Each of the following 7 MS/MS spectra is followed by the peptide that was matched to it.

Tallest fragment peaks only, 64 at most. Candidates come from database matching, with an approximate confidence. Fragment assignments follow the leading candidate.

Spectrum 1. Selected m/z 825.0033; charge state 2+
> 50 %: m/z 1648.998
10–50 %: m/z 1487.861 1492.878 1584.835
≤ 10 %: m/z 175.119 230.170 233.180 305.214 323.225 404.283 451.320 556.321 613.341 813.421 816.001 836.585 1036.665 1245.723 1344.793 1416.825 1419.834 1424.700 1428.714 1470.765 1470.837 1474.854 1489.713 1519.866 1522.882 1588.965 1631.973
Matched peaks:
175.119 y1
556.321 y5
613.341 y6
813.421 y8
1245.723 y9
404.283 b1
836.585 b2
1036.665 b4
816.001 precursor-18^2+
1648.998 precursor
305.214 intact tag
Peptide candidates:
#1 (tmtpro)-VK(tmtpro)AEGPGLNR [90%]
Calculated monoisotopic mass: 1647.9917 Da
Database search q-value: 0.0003
Precursor neutral mass: 1647.992 Da
Order taken from the database: A3-E4, P6-N9

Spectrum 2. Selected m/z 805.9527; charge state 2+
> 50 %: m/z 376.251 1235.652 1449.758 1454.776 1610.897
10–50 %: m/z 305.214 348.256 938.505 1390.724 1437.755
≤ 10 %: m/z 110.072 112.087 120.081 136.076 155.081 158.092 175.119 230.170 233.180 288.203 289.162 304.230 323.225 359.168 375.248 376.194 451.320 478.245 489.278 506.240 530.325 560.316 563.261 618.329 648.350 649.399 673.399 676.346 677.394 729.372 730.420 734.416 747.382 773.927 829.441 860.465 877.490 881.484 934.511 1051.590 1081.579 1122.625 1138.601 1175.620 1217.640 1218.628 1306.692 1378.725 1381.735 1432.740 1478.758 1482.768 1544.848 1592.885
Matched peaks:
175.119 y1
289.162 y3
376.194 y4
489.278 y5
560.316 y6
673.399 y7
730.420 y8
877.490 y9
934.511 y10
1081.579 y11
1138.601 y12
1235.652 y13
618.329 y13^2+
376.251 b1
530.325 b3
677.394 b4
734.416 b5
881.484 b6
938.505 b7
1051.590 b8
1122.625 b9
158.092 y1-17
359.168 y4-17
860.465 y9-17
1217.640 y13-18
1218.628 y13-17
348.256 a1
649.399 a4
1610.897 precursor
155.081 int. PG
506.240 int. PGFGF
563.261 int. PGFGFG
112.087 Imm-R-17
120.081 Imm-F
305.214 intact tag
Peptide candidates:
#1 (tmtpro)-APGFGFGIAISGGR [99%]
Calculated monoisotopic mass: 1609.8901 Da
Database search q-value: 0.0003
Species: Python bivittatus
Precursor neutral mass: 1609.891 Da
Order taken from the database: none

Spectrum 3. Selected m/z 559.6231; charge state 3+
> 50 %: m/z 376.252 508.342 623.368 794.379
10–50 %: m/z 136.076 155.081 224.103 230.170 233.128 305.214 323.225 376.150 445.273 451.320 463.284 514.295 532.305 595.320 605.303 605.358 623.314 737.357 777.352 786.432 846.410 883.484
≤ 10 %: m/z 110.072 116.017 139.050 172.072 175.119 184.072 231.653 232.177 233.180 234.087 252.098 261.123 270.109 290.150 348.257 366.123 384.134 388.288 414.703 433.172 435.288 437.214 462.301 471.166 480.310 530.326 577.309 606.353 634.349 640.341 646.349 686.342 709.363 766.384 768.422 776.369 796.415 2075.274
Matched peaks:
451.320 y1
508.342 y2
623.368 y3
786.432 y4
883.484 y5
376.252 b1
463.284 b2
623.314 b3
737.357 b4
794.379 b5
605.358 y3-18
768.422 y4-18
445.273 b2-18
605.303 b3-18
776.369 b5-18
777.352 b5-17
348.257 a1
435.288 a2
595.320 a3
709.363 a4
766.384 a5
155.081 int. GP
172.072 int. NG
233.128 int. PY-28
261.123 int. PY
376.150 int. PYD
433.172 int. GPYD
136.076 Imm-Y
305.214 intact tag
Peptide candidates:
#1 (tmtpro)-ASC(cam)NGPYDGK(tmtpro) [99%]
Calculated monoisotopic mass: 1675.8485 Da
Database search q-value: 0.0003
Species: Python bivittatus
Precursor neutral mass: 1675.847 Da
Order taken from the database: none

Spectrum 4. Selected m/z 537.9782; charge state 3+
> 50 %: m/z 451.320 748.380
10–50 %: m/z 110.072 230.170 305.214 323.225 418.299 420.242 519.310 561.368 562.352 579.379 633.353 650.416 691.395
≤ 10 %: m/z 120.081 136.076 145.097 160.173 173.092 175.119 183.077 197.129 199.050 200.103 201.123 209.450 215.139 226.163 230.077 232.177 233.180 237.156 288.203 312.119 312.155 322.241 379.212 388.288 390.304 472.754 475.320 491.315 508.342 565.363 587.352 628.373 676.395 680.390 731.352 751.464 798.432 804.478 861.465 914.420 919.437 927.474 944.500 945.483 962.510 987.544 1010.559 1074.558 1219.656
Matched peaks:
451.320 y1
226.163 y1^2+
565.363 y2
680.390 y3
418.299 b1
475.320 b2
691.395 b4
804.478 b5
390.304 a1
305.214 intact tag
Peptide candidates:
#1 (tmtpro)-IGTDIQDNK(tmtpro) [99%]
Calculated monoisotopic mass: 1610.9125 Da
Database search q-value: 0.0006
Species: Python bivittatus
Precursor neutral mass: 1610.913 Da
Order taken from the database: T3-D4

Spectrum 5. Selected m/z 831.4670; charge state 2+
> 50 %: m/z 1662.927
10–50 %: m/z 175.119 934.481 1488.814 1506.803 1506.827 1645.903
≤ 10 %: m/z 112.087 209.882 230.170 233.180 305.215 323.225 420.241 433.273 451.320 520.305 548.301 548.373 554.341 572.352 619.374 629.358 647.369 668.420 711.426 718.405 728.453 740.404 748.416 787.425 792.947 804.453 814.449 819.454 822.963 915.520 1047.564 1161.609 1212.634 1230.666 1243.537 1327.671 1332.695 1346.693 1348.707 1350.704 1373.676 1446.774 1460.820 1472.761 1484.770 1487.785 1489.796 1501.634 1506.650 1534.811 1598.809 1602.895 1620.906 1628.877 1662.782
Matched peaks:
175.119 y1
728.453 y6
433.273 b1
520.305 b2
619.374 b3
748.416 b4
819.454 b5
934.481 b6
1047.564 b7
1161.609 b8
711.426 y6-17
1212.634 y11-17
112.087 Imm-R-17
305.215 intact tag
Peptide candidates:
#1 (tmtpro)-QSVEADINGLRR [99%]
Calculated monoisotopic mass: 1660.9181 Da
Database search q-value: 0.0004
Species: Homo sapiens
Precursor neutral mass: 1660.919 Da
Order taken from the database: G9-R11

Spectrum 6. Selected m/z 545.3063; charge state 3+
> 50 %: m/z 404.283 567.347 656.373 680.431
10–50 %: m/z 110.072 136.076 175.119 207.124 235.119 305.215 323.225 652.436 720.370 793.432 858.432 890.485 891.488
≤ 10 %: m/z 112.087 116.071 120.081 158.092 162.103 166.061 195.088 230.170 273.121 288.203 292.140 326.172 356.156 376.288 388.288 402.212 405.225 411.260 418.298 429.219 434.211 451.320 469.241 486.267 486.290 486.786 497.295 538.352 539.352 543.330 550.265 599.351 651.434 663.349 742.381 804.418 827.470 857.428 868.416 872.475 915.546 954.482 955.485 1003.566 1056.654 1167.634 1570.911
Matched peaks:
175.119 y1
550.265 y4
663.349 y5
720.370 y6
857.428 y7
429.219 y7^2+
954.482 y8
404.283 b1
567.347 b2
680.431 b3
486.290 b6^2+
158.092 y1-17
273.121 y2-17
486.267 y4-64
599.351 y5-64
656.373 y6-64
793.432 y7-64
890.485 y8-64
1003.566 y9-64
376.288 a1
539.352 a2
652.436 a3
195.088 int. HG
207.124 int. PH-28
235.119 int. PH
292.140 int. PHG
405.225 int. IPHG
110.072 Imm-H
112.087 Imm-R-17
136.076 Imm-Y
305.215 intact tag
Peptide candidates:
#1 (tmtpro)-VYIPHGLIM(ox)DR [99%]
Calculated monoisotopic mass: 1632.8982 Da
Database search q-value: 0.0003
Species: Python bivittatus
Precursor neutral mass: 1632.897 Da
Order taken from the database: I8-D10

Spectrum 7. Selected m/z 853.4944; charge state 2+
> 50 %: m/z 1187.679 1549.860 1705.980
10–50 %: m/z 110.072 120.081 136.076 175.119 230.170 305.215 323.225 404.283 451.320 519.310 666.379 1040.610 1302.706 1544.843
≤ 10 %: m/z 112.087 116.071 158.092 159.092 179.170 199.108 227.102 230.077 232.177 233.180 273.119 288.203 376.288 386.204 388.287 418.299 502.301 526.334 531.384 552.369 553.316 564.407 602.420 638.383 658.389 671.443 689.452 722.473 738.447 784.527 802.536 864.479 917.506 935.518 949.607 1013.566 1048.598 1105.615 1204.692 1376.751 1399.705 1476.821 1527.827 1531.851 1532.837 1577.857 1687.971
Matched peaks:
175.119 y1
502.301 y4
658.389 y6
1040.610 y10
1187.679 y11
1302.706 y12
404.283 b1
519.310 b2
666.379 b3
864.479 b5
935.518 b6
1048.598 b7
1105.615 b8
1204.692 b9
158.092 y1-17
273.119 y2-17
386.204 y3-17
917.506 b6-18
376.288 a1
638.383 a3
1705.980 precursor
112.087 Imm-R-17
120.081 Imm-F
305.215 intact tag
Peptide candidates:
#1 (tmtpro)-VDFPTAIGVVLDR [99%]
Calculated monoisotopic mass: 1704.9735 Da
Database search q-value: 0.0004
Species: Python bivittatus
Precursor neutral mass: 1704.974 Da
Order taken from the database: P4-T5, V10-D12

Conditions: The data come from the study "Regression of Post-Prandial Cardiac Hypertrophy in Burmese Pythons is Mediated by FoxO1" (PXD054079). Biological source: Python bivittatus. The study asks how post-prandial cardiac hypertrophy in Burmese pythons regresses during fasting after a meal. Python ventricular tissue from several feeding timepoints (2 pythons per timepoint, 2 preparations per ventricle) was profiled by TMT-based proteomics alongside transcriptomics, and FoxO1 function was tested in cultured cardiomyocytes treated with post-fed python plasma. Enzyme used for proteolysis: trypsin. Instrument | Q Exactive HF-X. Processing: isotope clusters collapsed and converted to charge 1; other peaks left as measured.